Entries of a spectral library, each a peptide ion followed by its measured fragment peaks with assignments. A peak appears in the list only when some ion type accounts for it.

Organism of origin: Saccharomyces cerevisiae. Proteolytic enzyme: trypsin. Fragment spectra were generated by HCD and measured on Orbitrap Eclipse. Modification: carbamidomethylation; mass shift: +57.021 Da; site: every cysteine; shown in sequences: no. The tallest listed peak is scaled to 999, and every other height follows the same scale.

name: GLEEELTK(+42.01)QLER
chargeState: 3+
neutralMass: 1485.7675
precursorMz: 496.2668
No.	m/z	интенсивность	отнесение
1	143.118	999	a2
2	171.113	272	b2
3	175.120	330	y1
4	197.129	111	int LT-H2O
5	215.140	91	int LT
6	231.098	136	int EE-CO
7	241.083	209	int EE-H2O
8	243.135	69	int LE
9	259.093	197	int EE
10	272.162	111	a3
11	300.156	80	b3
12	304.163	287	y2
13	358.210	105	y5 2+
14	370.125	139	int EEE-H2O
15	388.136	129	int EEE
16	400.221	126	y3-NH3
17	408.733	78	y6 2+
18	417.247	509	y3
19	527.295	105	y4-H2O
20	528.280	169	y4-NH3
21	545.306	907	y4
22	558.243	74	b5
23	715.411	562	y5
24	799.432	65	y6-NH3
25	816.459	577	y6
26	929.542	178	y7
27	1058.586	127	y8
//
Certainty: very high

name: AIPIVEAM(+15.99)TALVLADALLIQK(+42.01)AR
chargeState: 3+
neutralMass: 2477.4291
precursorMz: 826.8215
No.	m/z	интенсивность	отнесение
1	157.134	162	a2
2	175.120	224	y1
3	246.157	159	y2
4	300.157	216	int VEA
5	371.194	152	int LADA
6	416.263	274	y3
7	544.320	607	y4
8	657.406	999	y5
9	770.489	869	y6
10	883.573	393	y7
11	942.495	362	b9
12	954.610	229	y8
13	1069.639	430	y9
14	1140.674	470	y10
15	1225.689	171	b12
16	1253.764	202	y11
17	1254.763	204	y11 isotope
//
Certainty: very high